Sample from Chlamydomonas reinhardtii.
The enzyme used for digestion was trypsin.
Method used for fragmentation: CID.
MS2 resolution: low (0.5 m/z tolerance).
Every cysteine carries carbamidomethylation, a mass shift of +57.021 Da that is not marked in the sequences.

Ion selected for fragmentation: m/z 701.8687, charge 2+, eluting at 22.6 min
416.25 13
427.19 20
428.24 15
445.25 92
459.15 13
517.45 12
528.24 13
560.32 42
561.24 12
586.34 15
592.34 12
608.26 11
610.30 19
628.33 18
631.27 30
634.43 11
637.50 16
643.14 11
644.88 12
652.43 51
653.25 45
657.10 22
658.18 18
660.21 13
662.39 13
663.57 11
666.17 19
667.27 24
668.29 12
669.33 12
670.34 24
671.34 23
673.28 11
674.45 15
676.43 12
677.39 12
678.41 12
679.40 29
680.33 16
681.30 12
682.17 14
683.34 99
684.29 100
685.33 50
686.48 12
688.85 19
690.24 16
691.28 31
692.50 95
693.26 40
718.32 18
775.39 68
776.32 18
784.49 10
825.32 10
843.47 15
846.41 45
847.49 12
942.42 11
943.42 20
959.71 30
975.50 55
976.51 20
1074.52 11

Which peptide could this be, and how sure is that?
{"IAGSVEAGSAGSVAAR": "99%"}

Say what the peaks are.
ion	m/z
y4	416.25
b5	428.24
y6	560.32
y6 iso1	561.24
b7-H2O	610.30
b7	628.33
y7	631.27
prec-H2O 2+	692.50
y8	718.32
y9	775.39
y9 iso1	776.32
b10	843.47
y10	846.41
y10 iso1	847.49
y11	975.50
y11 iso1	976.51
y12	1074.52